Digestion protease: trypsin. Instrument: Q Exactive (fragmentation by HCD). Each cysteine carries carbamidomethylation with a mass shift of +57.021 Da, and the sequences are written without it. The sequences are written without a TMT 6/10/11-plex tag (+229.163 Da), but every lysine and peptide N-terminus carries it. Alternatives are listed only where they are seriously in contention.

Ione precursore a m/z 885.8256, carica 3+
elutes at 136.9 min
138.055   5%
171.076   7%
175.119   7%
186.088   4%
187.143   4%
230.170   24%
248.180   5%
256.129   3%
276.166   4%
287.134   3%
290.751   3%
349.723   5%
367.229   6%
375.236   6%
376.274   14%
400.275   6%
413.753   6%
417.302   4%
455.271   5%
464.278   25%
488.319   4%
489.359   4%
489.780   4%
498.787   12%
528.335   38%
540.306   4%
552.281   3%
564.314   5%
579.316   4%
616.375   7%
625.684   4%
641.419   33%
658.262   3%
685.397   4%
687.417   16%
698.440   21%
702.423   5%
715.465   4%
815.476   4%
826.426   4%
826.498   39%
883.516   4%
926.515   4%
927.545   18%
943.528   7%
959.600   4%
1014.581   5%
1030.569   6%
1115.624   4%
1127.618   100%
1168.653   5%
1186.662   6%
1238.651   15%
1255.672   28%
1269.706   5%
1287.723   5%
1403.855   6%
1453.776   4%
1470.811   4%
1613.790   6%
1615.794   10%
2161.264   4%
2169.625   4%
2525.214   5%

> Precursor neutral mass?
It is 2654.455 Da, since (m/z − 1.00728) × 3 gives that value.

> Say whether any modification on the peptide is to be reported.
No reportable modification.

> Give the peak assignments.
175.119  y1
276.166  y2
375.236  y3
488.319  y4
616.375  y5
687.417  y6
815.476  y7
943.528  y8
1030.569  y9
1127.618  y10
564.314  y10^2+
1255.672  y11
400.275  b2
528.335  b3
641.419  b4
698.440  b5
826.498  b6
927.545  b7
1014.581  b8
1115.624  b9
1186.662  b10
1287.723  b11
926.515  y8-17
1238.651  y11-17
1168.653  b10-18
1269.706  b11-18
186.088  int. GQ
287.134  int. GQT
230.170  cleaved tag

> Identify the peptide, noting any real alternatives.
* GLQLGQTSTATIQPSQQAQIVTR, probability 99%

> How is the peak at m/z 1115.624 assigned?
At m/z 1115.624: b9, corresponding to the first 9 residues (GLQLGQTST), charge 1+.

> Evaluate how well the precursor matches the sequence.
The error is -0.2 ppm, given a calculated m/z of 885.8258.